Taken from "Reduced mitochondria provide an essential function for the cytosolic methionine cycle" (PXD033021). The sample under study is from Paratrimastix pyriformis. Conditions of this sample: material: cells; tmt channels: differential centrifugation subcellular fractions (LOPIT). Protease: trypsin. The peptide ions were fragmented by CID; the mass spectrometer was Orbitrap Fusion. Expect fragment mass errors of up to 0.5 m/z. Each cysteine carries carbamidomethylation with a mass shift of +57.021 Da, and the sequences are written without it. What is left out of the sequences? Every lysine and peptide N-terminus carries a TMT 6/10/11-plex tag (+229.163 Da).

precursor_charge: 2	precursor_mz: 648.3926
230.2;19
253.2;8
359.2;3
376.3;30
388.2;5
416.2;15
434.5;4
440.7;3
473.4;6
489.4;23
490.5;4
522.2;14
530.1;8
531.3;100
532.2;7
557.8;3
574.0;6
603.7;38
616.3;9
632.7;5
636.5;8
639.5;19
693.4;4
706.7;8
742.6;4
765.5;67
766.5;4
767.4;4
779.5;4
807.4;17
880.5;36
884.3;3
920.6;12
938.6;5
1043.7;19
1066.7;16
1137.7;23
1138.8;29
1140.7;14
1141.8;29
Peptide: EMLGFLK
Conf.: 99%
Modifications: only the fixed ones
Mass error: -1.4 ppm
What each peak is: 376.3 -> y1, 489.4 -> y2, 636.5 -> y3, 693.4 -> y4, 359.2 -> b1, 807.4 -> b5, 920.6 -> b6, 473.4 -> b2-NH3, 779.5 -> a5, 639.5 -> precursor-H2O++, 490.5 -> y2 13C